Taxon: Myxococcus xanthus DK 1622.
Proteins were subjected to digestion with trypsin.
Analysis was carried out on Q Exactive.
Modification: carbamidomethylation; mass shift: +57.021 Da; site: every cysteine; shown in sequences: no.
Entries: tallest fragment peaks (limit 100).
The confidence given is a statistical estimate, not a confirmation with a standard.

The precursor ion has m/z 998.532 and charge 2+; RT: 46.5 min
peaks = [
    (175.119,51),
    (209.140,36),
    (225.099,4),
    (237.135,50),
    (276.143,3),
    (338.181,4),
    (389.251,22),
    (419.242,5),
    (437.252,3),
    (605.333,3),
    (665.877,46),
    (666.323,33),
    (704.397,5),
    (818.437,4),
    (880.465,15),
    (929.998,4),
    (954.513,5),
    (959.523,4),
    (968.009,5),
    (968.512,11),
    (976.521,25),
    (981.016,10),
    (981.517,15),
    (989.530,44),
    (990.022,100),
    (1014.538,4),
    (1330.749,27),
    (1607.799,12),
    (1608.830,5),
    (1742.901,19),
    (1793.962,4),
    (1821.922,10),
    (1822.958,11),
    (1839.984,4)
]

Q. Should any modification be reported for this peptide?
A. No, there is none to report.

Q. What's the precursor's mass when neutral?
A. The calculation (m/z − 1.00728) × 2 returns 1995.049 Da.

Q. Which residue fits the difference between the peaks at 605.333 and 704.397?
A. A difference of 99.064 is observed; it matches valine (V), residue mass 99.068.

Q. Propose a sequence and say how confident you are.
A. HVTVNDLSVGRNVSETIR
Probability correct: 99%

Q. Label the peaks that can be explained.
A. 175.119 -> y(1); 209.140 -> a(2); 237.135 -> b(2); 338.181 -> b(3); 389.251 -> y(3); 419.242 -> b(4)-H2O; 437.252 -> b(4); 605.333 -> y(5); 665.877 -> y(12)++; 666.323 -> b(6); 704.397 -> y(6); 818.437 -> y(7); 880.465 -> y(16)++; 929.998 -> y(17)++; 989.530 -> p-H2O++; 990.022 -> p-NH3++; 1014.538 -> y(9)-NH3; 1330.749 -> y(12); 1607.799 -> b(15); 1742.901 -> y(16)-NH3; 1793.962 -> a(17); 1821.922 -> b(17)